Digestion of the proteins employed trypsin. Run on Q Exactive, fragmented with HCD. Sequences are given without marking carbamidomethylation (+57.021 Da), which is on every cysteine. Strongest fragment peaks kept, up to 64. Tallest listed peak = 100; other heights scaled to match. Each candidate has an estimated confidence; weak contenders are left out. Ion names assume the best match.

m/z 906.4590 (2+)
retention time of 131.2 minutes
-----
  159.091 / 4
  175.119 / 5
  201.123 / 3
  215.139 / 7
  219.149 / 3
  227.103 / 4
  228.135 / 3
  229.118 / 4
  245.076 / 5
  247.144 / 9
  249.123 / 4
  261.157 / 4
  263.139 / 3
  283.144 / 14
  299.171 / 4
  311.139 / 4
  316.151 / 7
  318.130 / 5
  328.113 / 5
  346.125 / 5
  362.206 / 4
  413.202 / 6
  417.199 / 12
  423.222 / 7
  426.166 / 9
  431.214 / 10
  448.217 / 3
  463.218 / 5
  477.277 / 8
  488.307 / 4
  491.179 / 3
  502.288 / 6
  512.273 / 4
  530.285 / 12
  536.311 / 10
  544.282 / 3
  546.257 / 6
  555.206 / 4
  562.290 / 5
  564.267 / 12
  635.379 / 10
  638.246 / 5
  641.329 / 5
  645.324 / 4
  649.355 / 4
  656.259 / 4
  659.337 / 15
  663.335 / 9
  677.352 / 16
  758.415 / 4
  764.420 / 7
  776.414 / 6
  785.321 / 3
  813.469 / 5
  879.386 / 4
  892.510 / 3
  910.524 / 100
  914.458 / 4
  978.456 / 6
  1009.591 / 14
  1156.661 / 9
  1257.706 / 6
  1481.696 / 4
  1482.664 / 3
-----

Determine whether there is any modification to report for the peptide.
None to report.

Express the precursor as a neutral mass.
The m/z less the proton mass (1.00728), all multiplied by 2, is 1810.903 Da.

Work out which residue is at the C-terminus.
That is lysine (K).

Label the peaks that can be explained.
y_4 (488.307); y_7 (813.469); y_8 (910.524); y_9 (1009.591); y_10 (1156.661); y_11 (1257.706); b_2 (311.139); b_3 (426.166); b_4 (555.206); b_5 (656.259); y_8-18 (892.510); b_5-18 (638.246); b_6-18 (785.321); a_2 (283.144); int. DET-18 (328.113); int. DET (346.125); int. VPPE (423.222); int. PPEVI (536.311); int. PPEVIV (635.379)

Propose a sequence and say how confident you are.
1) FYDETFVPPEVIVEK [99%]